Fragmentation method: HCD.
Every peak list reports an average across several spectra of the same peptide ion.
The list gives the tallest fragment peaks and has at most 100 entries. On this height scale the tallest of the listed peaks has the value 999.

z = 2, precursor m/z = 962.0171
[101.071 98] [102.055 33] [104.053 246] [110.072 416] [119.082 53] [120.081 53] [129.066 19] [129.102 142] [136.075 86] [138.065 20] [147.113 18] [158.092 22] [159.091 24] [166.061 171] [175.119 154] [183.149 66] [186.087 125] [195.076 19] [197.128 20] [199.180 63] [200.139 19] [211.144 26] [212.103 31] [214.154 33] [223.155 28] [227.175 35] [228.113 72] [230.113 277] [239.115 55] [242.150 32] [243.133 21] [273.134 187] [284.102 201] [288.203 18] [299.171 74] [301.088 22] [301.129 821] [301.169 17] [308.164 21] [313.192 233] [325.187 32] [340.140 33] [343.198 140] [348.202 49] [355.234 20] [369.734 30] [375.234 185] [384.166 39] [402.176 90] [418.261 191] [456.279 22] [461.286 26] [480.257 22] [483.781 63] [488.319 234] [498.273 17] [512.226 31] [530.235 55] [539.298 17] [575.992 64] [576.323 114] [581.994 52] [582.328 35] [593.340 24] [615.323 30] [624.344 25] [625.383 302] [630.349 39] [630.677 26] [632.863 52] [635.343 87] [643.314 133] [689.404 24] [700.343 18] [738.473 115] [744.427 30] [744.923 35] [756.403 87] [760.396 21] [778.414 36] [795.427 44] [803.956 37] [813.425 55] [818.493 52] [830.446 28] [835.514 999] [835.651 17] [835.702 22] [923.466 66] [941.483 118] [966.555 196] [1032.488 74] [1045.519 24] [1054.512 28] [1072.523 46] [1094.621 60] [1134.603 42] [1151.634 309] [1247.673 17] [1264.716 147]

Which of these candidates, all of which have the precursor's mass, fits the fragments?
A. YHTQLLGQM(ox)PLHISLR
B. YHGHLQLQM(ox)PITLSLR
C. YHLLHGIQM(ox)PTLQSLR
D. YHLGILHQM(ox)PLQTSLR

Best fit: A
Compare the matched b and y ions: 13 for A, 5 for B, 5 for C and 4 for D.

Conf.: confident, 99%
Ions assigned:
| m/z | ion |
|---|---|
| 101.071 | imm Q |
| 104.053 | imm M |
| 110.072 | imm H |
| 136.075 | imm Y |
| 158.092 | y1-NH3 |
| 175.119 | y1 |
| 183.149 | internal PL-CO |
| 186.087 | internal GQ |
| 199.180 | internal LL-CO |
| 211.144 | internal PL |
| 212.103 | internal TQ-H2O |
| 214.154 | internal QL-CO |
| 227.175 | internal LL |
| 230.113 | internal TQ |
| 239.115 | internal HT |
| 242.150 | internal QL |
| 273.134 | a2 |
| 288.203 | y2 |
| 299.171 | internal LGQ |
| 301.129 | b2 |
| 325.187 | internal TQL-H2O |
| 343.198 | internal TQL |
| 348.202 | internal PLH |
| 355.234 | internal QLL |
| 375.234 | y3 |
| 384.166 | b3-H2O |
| 402.176 | b3 |
| 456.279 | internal TQLL |
| 461.286 | internal PLHI |
| 480.257 | internal HTQL |
| 488.319 | y4 |
| 512.226 | b4-H2O |
| 530.235 | b4 |
| 615.323 | a5 |
| 625.383 | y5 |
| 643.314 | b5 |
| 756.403 | b6 |
| 813.425 | b7 |
| 818.493 | y7-NH3 |
| 835.514 | y7 |
| 923.466 | b8-H2O |
| 941.483 | b8 |